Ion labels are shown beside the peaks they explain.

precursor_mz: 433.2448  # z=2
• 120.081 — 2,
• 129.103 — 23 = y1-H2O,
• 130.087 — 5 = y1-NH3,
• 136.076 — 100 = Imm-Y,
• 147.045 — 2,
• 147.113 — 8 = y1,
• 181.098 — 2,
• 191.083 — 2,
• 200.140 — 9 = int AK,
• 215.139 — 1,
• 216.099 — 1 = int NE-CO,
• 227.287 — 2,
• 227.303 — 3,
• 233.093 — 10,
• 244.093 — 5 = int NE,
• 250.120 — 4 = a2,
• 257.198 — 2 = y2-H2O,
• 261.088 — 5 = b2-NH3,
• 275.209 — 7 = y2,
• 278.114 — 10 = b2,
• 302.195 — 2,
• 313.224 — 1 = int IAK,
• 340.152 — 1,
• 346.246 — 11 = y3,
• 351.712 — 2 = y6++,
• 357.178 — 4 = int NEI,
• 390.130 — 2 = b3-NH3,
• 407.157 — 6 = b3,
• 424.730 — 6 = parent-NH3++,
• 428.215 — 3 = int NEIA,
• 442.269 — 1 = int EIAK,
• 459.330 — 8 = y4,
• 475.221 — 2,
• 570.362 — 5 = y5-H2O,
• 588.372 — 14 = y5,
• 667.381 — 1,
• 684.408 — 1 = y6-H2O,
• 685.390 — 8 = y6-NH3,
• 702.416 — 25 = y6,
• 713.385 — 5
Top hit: YNEIAKK
ID confidence: good
Modified residues: none
Formula: C39H64N10O12
Theoretical neutral mass: 864.4705 Da
Precursor mass error: +5.2 ppm
Cleavages seen: 6 of 6
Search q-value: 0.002
Order taken from the database: none

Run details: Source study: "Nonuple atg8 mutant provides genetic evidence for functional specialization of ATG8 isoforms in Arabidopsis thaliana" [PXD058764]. The sample material stems from Arabidopsis thaliana. The sample: strain: Col-0; material: seedlings, 7-day-old; extract: streptavidin pull-down of biotinylated proteins, on-bead trypsin digest. The digestion used trypsin. Acquired on Orbitrap Exploris 480 with HCD.